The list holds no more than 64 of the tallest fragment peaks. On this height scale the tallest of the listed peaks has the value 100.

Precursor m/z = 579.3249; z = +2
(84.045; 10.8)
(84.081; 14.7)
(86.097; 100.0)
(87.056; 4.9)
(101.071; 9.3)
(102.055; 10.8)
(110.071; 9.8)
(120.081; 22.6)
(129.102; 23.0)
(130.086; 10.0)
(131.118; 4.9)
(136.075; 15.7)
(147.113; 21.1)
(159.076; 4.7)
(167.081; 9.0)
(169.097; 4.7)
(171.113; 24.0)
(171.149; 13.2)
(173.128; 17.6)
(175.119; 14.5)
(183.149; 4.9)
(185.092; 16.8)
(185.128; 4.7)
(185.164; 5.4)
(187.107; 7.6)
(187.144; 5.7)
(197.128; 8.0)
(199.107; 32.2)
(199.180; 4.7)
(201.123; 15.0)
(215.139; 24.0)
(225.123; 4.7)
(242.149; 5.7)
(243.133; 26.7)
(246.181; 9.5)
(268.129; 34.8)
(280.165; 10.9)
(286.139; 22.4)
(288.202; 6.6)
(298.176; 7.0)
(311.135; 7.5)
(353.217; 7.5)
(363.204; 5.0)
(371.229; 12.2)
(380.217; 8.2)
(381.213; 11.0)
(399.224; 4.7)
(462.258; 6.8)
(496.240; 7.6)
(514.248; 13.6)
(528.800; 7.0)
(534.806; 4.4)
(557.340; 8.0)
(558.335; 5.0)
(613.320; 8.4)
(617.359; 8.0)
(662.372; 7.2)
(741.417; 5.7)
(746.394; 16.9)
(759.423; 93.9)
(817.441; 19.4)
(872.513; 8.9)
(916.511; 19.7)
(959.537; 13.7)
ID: TPSIPSLSEVK
How sure: 0.99
Next best: nothing close
Modified residues: none; Chemical formula: C51H88N12O18; Monoisotopic mass: 1156.6340 Da; Error: +1.1 ppm; Intensity explained: 65%; Cleavages seen: 8 of 10; Species: Danio rerio; Measured neutral mass: 1156.635 Da; Stretches of unproven order: S6-L7, S8-E9
Peaks accounted for: y1 = 147.113, y2 = 246.181, y4 = 462.258, y6 = 662.372, y7 = 759.423, y7++ = 380.217, y8 = 872.513, y9 = 959.537, y10++ = 528.800, b2 = 199.107, b3 = 286.139, b4 = 399.224, y1-H2O = 129.102, y1-NH3 = 130.086, y7-H2O = 741.417, b3-H2O = 268.129, b4-H2O = 381.213, a2 = 171.113, a4 = 371.229, PS-H2O internal = 167.081, SI-CO internal = 173.128, PS internal = 185.092, SI internal = 201.123, PSI-H2O internal = 280.165, PSI internal = 298.176, PSLSE internal = 514.248, PSLSEV internal = 613.320, Imm-E-H2O = 84.045, Imm-K-NH3 = 84.081, Imm-L/I = 86.097, Imm-E = 102.055

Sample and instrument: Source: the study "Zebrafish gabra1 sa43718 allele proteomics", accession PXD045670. Taxon: Danio rerio. The sample: material: whole brain homogenate. The enzyme used for digestion was trypsin. Source instrument: Q Exactive.